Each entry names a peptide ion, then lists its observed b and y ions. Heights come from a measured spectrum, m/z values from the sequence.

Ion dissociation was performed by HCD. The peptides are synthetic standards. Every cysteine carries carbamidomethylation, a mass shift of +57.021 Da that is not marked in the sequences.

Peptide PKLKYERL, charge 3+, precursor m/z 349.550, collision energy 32
132.102 : 160 <y1>;
226.155 : 140 <b2>;
288.203 : 210 <y2>;
339.239 : 70 <b3>;
354.706 : 140 <y5^2>;
417.246 : 410 <y3>;
475.295 : 100 <y7^2>;
580.309 : 999 <y4>;
708.404 : 999 <y5>;
821.488 : 480 <y6>

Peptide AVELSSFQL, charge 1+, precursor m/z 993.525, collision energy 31
171.113 : 619 <b2>;
260.160 : 250 <y2>;
300.155 : 999 <b3>;
407.229 : 100 <y3>;
413.239 : 390 <b4>;
500.271 : 180 <b5>;
734.372 : 50 <b7>;
862.430 : 50 <b8>

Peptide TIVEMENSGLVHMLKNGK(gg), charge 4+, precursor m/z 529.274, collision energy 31
215.139 : 999 <b2>;
261.156 : 220 <y1>;
314.207 : 120 <b3>;
318.177 : 160 <y2>;
432.220 : 110 <y3>;
443.250 : 290 <b4>;
471.253 : 320 <y7^2>;
514.268 : 70 <y13^3>;
520.787 : 190 <y8^2>;
557.948 : 50 <y14^3>;
560.315 : 100 <y4>;
574.291 : 100 <b5>;
577.329 : 230 <y9^2>;
605.840 : 450 <y10^2>;
649.356 : 539 <y11^2>;
673.399 : 190 <y5>;
706.377 : 559 <y12^2>;
770.899 : 380 <y13^2>;
804.440 : 220 <y6>;
836.419 : 529 <y14^2>;
900.940 : 190 <y15^2>;
941.499 : 170 <y7>

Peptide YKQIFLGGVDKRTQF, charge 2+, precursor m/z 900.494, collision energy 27
292.166 : 230 <b2>;
420.224 : 460 <b3>;
533.308 : 190 <b4>;
551.294 : 110 <y4>;
679.389 : 699 <y5>;
680.377 : 340 <b5>;
690.885 : 120 <y12^2>;
754.915 : 629 <y13^2>;
793.461 : 330 <b6>;
817.954 : 200 <b14^2>;
818.962 : 200 <y14^2>;
893.484 : 100 <y7>;
950.505 : 150 <y8>;
1007.527 : 999 <y9>;
1120.611 : 529 <y10>;
1121.599 : 480 <b10>;
1267.679 : 689 <y11>;
1380.763 : 260 <y12>;
1508.822 : 110 <y13>

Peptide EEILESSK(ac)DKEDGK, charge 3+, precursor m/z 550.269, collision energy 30
147.113 : 160 <y1>;
204.134 : 320 <y2>;
259.092 : 240 <b2>;
319.161 : 90 <y3>;
372.177 : 40 <b3>;
431.219 : 50 <y7^2>;
448.204 : 30 <y4>;
474.735 : 140 <y8^2>;
518.251 : 689 <y9^2>;
576.299 : 70 <y5>;
582.773 : 789 <y10^2>;
639.315 : 999 <y11^2>;
691.326 : 80 <y6>;
695.857 : 320 <y12^2>;
861.431 : 50 <y7>;
948.463 : 60 <y8>;
1035.495 : 130 <y9>;
1164.538 : 40 <y10>

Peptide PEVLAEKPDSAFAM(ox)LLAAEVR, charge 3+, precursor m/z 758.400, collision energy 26
175.119 : 140 <y1>;
227.103 : 749 <b2>;
274.187 : 280 <y2>;
326.171 : 639 <b3>;
403.230 : 160 <y3>;
439.255 : 260 <b4>;
459.758 : 120 <y8^2>;
474.267 : 470 <y4>;
495.276 : 60 <y9^2>;
510.292 : 180 <b5>;
545.304 : 999 <y5>;
568.810 : 60 <y10^2>;
639.335 : 320 <b6>;
642.827 : 70 <b12^2>;
658.388 : 989 <y6>;
678.346 : 190 <b13^2>;
751.863 : 390 <b14^2>;
753.885 : 130 <y14^2>;
767.430 : 120 <b7>;
771.472 : 539 <y7>;
808.405 : 150 <b15^2>;
817.932 : 80 <y15^2>;
882.453 : 80 <y16^2>;
917.972 : 180 <y17^2>;
974.514 : 120 <y18^2>;
989.545 : 220 <y9>;
1024.048 : 130 <y19^2>;
1284.647 : 70 <b12>

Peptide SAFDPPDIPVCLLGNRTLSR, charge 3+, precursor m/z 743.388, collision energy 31
159.076 : 120 <b2>;
175.119 : 10 <y1>;
306.145 : 50 <b3>;
421.172 : 70 <b4>;
693.388 : 220 <y12^2>;
749.930 : 260 <y13^2>;
807.443 : 140 <y14^2>;
855.970 : 400 <y15^2>;
904.496 : 999 <y16^2>;
962.009 : 50 <y17^2>

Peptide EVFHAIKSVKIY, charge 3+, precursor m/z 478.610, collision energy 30
182.081 : 999 <y1>;
229.118 : 140 <b2>;
295.165 : 240 <y2>;
305.184 : 50 <y5^2>;
369.231 : 160 <y6^2>;
413.235 : 20 <b7^2>;
423.260 : 250 <y3>;
425.773 : 60 <y7^2>;
461.292 : 180 <y8^2>;
513.246 : 30 <b4>;
522.329 : 110 <y4>;
529.821 : 440 <y9^2>;
570.332 : 70 <b10^2>;
584.283 : 120 <b5>;
603.356 : 549 <y10^2>;
609.361 : 470 <y5>;
626.874 : 160 <b11^2>;
652.890 : 60 <y11^2>;
697.367 : 50 <b6>;
737.456 : 140 <y6>;
825.462 : 10 <b7>;
850.540 : 40 <y7>;
921.577 : 100 <y8>;
1011.562 : 10 <b9>

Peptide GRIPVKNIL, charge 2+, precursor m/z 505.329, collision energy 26
132.102 : 60 <y1>;
214.130 : 60 <b2>;
245.186 : 170 <y2>;
326.219 : 90 <b6^2>;
327.214 : 140 <b3>;
359.229 : 70 <y3>;
383.240 : 559 <b7^2>;
439.782 : 999 <b8^2>;
487.324 : 60 <y4>;
523.335 : 370 <b5>;
651.430 : 739 <b6>;
683.445 : 60 <y6>;
765.473 : 240 <b7>;
796.529 : 30 <y7>

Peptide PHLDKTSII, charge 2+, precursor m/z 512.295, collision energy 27
132.102 : 206 <y1>;
235.119 : 999 <b2>;
245.186 : 141 <y2>;
348.203 : 65 <b3>;
390.206 : 87 <b7^2>;
446.748 : 489 <b8^2>;
463.230 : 76 <b4>;
463.769 : 999 <y8^2>;
561.361 : 65 <y5>;
676.388 : 195 <y6>;
779.405 : 174 <b7>;
789.472 : 662 <y7>;
926.531 : 119 <y8>

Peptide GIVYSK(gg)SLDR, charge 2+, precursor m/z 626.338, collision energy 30
171.113 : 340 <b2>;
175.119 : 150 <y1>;
270.181 : 310 <b3>;
290.146 : 60 <y2>;
366.704 : 20 <y5^2>;
381.711 : 10 <b6^2>;
403.230 : 50 <y3>;
410.220 : 90 <y6^2>;
433.245 : 20 <b4>;
490.262 : 230 <y4>;
491.751 : 330 <y7^2>;
541.285 : 220 <y8^2>;
597.828 : 20 <y9^2>;
732.400 : 210 <y5>;
762.414 : 20 <b6>;
819.432 : 799 <y6>;
982.495 : 999 <y7>;
1081.564 : 350 <y8>

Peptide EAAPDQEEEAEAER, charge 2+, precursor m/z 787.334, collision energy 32
175.119 : 100 <y1>;
201.087 : 270 <b2>;
272.124 : 50 <b3>;
304.162 : 50 <y2>;
375.199 : 170 <y3>;
504.241 : 110 <y4>;
545.736 : 20 <y9^2>;
575.278 : 240 <y5>;
651.776 : 999 <y11^2>;
687.294 : 230 <y12^2>;
704.321 : 240 <y6>;
833.364 : 360 <y7>;
962.406 : 340 <y8>;
999.390 : 10 <b9>;
1090.465 : 220 <y9>;
1205.492 : 270 <y10>;
1302.544 : 440 <y11>;
1373.582 : 40 <y12>